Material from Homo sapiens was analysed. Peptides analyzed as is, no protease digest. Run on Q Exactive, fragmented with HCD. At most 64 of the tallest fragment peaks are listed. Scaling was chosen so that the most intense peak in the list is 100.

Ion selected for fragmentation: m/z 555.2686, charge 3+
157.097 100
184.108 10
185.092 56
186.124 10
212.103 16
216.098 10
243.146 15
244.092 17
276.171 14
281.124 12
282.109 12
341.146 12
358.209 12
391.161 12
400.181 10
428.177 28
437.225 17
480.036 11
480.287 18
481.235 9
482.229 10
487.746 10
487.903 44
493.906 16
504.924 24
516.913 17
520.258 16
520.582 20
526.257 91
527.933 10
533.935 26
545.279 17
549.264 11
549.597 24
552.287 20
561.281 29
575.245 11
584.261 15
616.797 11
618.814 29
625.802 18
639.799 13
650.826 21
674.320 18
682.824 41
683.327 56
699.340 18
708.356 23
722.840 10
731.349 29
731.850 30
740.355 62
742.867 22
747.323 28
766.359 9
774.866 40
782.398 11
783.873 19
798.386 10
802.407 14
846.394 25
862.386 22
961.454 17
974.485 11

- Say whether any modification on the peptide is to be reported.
  Affirmative: oxidation on M9.

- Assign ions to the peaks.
  157.10 = a2 | 526.26 = y14+++ | 740.36 = y13++ | 185.09 = b2 | 683.33 = y12++ | 774.87 = b14++ | 731.85 = y13-H2O++ M+1 | 731.35 = y13-H2O++ | 618.81 = y11++ | 428.18 = b4 | 533.94 = parent-CH4SO+++ | 549.60 = parent-NH3+++ | 708.36 = y13-CH4SO++ | 862.39 = y8 | 552.29 = y6 | 244.09 = int. NE | 545.28 = y10++ | 961.45 = y9 | 212.10 = int. PN | 493.91 = y13+++ | 243.15 = int. GGK | 276.17 = int. FK | 802.41 = b7 | 281.12 = b3-H2O | 391.16 = int. NEF | 358.21 = y4 | 341.15 = int. PNE | 282.11 = b3-NH3 | 575.25 = b5 | 549.26 = parent-H2O+++ | 184.11 = int. PN-CO | 798.39 = y8-CH4SO | 400.18 = a4 | 216.10 = int. NE-CO | 186.12 = int. GK | 766.36 = b14-NH3++ | 481.24 = y9++

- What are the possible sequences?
  SPNEFKVYM(ox)GHGGKP
Certainty: almost certain